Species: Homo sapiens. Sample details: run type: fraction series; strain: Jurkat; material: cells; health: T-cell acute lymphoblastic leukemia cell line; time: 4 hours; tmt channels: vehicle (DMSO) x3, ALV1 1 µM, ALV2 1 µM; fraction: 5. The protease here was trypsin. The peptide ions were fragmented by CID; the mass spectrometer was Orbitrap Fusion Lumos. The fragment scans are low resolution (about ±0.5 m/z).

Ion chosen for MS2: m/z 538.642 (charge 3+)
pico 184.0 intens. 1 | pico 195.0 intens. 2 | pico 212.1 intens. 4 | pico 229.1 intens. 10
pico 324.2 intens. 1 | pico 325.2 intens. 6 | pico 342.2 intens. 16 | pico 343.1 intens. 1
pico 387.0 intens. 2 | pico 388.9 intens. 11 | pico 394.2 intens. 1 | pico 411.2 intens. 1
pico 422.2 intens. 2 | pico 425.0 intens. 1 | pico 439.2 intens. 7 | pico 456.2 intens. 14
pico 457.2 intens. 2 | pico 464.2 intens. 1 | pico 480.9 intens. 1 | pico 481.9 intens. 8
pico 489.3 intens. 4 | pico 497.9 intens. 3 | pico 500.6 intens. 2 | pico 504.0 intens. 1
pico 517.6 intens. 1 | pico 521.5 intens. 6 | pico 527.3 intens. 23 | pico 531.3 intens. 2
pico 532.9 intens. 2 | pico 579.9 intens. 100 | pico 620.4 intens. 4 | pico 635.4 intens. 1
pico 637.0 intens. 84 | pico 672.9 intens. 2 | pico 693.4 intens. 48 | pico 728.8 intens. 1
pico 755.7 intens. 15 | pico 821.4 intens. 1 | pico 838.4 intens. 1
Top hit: NNLNPVWRPFK[+229.1629] 99%
Monoisotopic mass: 1612.9041 Da | Bonds covered: 7 of 10 | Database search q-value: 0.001 | Protein match: Copine-3 (CPNE3, O75131) | Location: 185-195 | Order not fixed by the main ion series: P9-K11
Assignments: {"212.1": "b2-17", "229.1": "b2", "325.2": "b3-17", "342.2": "b3", "388.9": "y4^2", "439.2": "b4-17", "456.2": "b4", "457.2": "b4 isotope", "481.9": "y5^2", "497.9": "b8^2", "531.3": "y6^2", "579.9": "y7^2", "620.4": "y3", "637.0": "y8^2", "693.4": "y9^2"}